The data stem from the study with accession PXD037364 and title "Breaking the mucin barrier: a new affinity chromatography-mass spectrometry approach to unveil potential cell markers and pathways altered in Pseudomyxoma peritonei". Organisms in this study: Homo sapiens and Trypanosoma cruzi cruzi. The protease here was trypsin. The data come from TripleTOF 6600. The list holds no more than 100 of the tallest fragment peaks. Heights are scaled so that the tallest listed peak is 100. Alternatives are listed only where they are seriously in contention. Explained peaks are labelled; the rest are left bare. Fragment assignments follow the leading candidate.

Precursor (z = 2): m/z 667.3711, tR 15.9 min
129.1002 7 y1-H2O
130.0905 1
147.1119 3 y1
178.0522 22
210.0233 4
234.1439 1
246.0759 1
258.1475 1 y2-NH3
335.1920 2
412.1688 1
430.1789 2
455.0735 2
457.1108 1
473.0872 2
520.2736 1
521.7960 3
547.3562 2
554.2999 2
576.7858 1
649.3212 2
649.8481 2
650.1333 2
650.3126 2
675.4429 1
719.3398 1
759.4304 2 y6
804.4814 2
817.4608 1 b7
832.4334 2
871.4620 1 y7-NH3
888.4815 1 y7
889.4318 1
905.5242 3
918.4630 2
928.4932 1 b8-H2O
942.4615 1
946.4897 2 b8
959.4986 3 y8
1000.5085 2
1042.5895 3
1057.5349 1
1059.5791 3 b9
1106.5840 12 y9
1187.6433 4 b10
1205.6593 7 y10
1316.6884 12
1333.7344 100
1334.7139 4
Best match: KVFAENKEIQK
ID confidence: 90%
Mods: none
Elemental formula: C60H100N16O18
Precursor mass error: -9.4 ppm
Intensity explained: 20%
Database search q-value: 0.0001
From protein: Anterior gradient protein 2 homolog (AGR2, O95994)
Another precursor seems to contribute: EYHTEKLVTSK, charge 2, m/z 667.85; its peaks: 234.1439 y2, 335.1920 y3, 675.4429 y6, 804.4814 y7, 905.5242 y8, 1000.5085 b8, 1042.5895 y9